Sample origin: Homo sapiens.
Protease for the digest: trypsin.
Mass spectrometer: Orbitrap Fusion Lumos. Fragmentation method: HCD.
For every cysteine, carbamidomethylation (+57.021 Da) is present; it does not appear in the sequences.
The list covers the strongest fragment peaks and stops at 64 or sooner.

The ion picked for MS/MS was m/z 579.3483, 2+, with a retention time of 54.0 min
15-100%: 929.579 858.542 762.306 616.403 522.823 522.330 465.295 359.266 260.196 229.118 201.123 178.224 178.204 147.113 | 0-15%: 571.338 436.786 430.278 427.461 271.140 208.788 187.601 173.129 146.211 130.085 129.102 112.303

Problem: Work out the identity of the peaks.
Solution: {"y1": 147.11, "y2": 260.20, "y3": 359.27, "y6": 616.40, "y7": 858.54, "y8": 929.58, "y8²⁺": 465.30, "b2": 229.12, "y1-H2O": 129.10, "y1-NH3": 130.09, "a2": 201.12}

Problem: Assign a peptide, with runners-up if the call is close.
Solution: DLAK(gg)GSIVLK
Est. probability: 99%